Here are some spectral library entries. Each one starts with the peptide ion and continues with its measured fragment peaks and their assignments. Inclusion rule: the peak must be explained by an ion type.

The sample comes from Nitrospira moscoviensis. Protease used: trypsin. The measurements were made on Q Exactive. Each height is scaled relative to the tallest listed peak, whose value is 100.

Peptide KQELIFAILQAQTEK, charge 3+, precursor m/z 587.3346
129.102 52 y1-H2O
130.085 23 y1-NH3
147.111 33 y1
200.102 19 int(QA)
219.111 14 int(FA)
240.133 14 b2-NH3
242.149 46 int(LQ)
257.159 14 b2
258.143 22 y2-H2O
276.155 20 y2
301.151 13 int(AQT)
313.186 14 int(LQA)
371.189 18 int(QEL)
377.201 53 y3
484.275 14 int(QELI)
487.248 18 y4-H2O
488.236 23 y4-NH3
499.290 24 b4
505.261 34 y4
576.295 92 y5
584.371 13 a5
612.371 83 b5
686.341 22 y6-H2O
687.324 65 y6-NH3
704.352 63 y6
759.432 53 b6
817.437 91 y7
830.472 100 b7
930.525 15 y8
943.559 29 b8
Chance of being right: 0.99